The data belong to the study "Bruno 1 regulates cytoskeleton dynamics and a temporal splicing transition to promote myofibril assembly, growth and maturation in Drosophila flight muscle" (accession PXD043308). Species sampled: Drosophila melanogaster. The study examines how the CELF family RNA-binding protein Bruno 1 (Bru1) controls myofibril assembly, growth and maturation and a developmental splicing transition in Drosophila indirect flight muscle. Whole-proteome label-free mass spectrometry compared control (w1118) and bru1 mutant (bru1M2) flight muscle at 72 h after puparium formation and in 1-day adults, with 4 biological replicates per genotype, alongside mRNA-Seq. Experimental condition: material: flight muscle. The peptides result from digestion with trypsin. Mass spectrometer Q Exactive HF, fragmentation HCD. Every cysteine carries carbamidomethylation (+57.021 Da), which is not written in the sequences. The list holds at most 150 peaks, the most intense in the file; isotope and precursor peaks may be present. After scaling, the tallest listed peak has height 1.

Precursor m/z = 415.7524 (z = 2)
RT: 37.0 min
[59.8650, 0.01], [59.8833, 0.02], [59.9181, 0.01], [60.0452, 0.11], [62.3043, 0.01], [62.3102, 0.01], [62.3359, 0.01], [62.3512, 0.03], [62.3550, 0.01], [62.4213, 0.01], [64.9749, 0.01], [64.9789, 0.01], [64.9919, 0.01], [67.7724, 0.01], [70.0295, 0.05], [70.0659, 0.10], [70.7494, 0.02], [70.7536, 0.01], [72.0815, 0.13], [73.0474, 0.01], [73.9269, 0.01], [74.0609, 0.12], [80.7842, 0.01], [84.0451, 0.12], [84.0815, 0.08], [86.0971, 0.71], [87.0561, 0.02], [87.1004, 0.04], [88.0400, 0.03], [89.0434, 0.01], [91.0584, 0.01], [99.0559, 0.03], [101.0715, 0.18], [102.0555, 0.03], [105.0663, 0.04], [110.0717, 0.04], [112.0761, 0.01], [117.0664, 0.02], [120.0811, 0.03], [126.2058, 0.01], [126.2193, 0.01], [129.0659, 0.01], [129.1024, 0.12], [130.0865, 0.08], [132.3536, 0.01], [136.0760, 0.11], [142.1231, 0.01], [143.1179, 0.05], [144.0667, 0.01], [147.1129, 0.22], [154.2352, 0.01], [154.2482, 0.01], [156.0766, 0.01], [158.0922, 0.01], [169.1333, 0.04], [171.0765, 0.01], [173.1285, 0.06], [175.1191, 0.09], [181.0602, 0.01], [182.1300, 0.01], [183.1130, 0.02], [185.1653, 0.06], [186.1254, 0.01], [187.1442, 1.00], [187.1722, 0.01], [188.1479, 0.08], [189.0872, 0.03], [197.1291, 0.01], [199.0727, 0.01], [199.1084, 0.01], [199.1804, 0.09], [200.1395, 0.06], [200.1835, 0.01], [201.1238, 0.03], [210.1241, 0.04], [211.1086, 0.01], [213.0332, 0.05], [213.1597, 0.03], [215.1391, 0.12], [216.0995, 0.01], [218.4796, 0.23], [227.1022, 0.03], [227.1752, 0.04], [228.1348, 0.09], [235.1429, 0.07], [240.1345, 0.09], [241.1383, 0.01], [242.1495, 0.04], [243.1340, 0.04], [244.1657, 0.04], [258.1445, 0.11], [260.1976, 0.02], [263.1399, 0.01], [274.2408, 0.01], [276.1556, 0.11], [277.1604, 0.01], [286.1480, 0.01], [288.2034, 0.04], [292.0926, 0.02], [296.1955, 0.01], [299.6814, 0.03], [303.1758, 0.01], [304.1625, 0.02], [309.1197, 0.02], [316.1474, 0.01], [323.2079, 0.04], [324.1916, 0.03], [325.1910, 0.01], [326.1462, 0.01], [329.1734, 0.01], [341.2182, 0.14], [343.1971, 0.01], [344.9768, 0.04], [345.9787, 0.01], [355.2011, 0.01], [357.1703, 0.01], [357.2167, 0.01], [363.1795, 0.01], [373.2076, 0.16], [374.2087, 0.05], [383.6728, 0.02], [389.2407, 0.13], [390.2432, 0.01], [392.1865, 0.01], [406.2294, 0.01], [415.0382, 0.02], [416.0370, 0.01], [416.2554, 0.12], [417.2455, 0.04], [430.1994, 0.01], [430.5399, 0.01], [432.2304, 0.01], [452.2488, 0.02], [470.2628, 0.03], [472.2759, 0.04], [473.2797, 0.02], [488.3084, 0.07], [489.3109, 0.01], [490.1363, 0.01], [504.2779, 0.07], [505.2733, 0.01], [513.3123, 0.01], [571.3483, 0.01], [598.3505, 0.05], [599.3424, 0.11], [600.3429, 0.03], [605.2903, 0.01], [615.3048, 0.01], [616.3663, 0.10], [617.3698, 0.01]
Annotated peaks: 147.1129 y1 | 276.1556 y2 | 389.2407 y3 | 488.3084 y4 | 616.3663 y5 | 215.1391 b2 | 343.1971 b3 | 129.1024 y1-H2O | 130.0865 y1-NH3 | 258.1445 y2-H2O | 598.3505 y5-H2O | 599.3424 y5-NH3 | 299.6814 y5-H2O^2 | 197.1291 b2-H2O | 325.1910 b3-H2O | 74.0609 a1 | 187.1442 a2 | 185.1653 int VI-CO | 200.1395 int QV-CO | 213.1597 int VI | 228.1348 int QV | 242.1495 int LQ | 243.1340 int IE | 341.2182 int LQV | 470.2628 int QVIE | 72.0815 Imm-V | 84.0451 Imm-E-H2O | 84.0815 Imm-K-NH3 | 86.0971 Imm-L/I | 101.0715 Imm-Q | 102.0555 Imm-E | 87.1004 Imm-L/I M+1 | 188.1479 a2 M+1 | 277.1604 y2 M+1 | 390.2432 y3 M+1 | 489.3109 y4 M+1 | 600.3429 y5-NH3 M+1 | 617.3698 y5 M+1
Peptide matches:
1. TLQVIEK (99%)
Formula: C37H67N9O12
Calculated mass: 829.4909 Da
Mass error: -0.8 ppm
Bond coverage: 5 of 6
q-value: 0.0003
Protein match: Leucine-rich PPR motif-containing protein, mitochondrial (bsf, Q9VJ86)
Protein's organism: Drosophila melanogaster
Stretches of unproven order: T1-L2